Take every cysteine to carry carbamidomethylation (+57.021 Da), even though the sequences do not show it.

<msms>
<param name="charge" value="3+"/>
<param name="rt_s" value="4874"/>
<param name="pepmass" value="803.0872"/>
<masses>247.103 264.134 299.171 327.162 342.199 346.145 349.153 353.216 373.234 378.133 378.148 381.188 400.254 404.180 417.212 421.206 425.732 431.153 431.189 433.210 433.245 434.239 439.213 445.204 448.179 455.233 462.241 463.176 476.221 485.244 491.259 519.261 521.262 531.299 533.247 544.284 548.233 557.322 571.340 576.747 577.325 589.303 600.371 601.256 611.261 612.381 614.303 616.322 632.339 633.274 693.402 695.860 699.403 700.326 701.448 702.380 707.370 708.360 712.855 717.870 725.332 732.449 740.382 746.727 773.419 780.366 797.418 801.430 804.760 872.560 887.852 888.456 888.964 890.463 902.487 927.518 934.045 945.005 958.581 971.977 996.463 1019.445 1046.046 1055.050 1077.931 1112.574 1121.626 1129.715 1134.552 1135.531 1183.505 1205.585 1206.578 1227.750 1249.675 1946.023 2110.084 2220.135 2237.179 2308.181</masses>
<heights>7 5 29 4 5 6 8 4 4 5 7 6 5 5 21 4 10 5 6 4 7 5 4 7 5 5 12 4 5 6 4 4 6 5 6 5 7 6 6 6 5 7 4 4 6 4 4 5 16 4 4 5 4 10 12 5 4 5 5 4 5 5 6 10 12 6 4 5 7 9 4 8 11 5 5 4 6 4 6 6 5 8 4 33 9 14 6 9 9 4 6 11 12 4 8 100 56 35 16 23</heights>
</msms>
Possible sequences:
1) VAQYGISSVIALADDDLIEKMR: good, 90%
Modified residues: none
Elemental formula: C105H175N27O35S
Calculated mass: 2406.2465 Da
Matched intensity: 38%
Bonds covered: 8 of 21
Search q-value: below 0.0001
Protein match: Uncharacterized protein (SAMN05444388_11124, A0A1M5T826)
Residues: 26-47
Measured neutral mass: 2406.240 Da
Annotation: 299.171 -> b3, 342.199 -> internal DLI, 349.153 -> internal QYG, 421.206 -> internal YGIS, 445.204 -> b4-NH3, 491.259 -> a5, 519.261 -> b5, 632.339 -> b6, 797.418 -> precursor-NH3+++, 801.430 -> y14++, 888.456 -> y16++, 888.964 -> y16++ M+1, 945.005 -> y17++, 1046.046 -> y19-H2O++, 1055.050 -> y19++, 1134.552 -> y9, 1205.585 -> y10, 1206.578 -> y10 M+1, 1946.023 -> y18, 2220.135 -> y20-NH3, 2308.181 -> y21

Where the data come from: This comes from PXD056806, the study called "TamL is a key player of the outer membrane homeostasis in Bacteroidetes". Origin (species): Flavobacterium johnsoniae. Experimental condition: medium: CYE medium. Protease for the digest: trypsin. The experiment used timsTOF Pro as its mass spectrometer.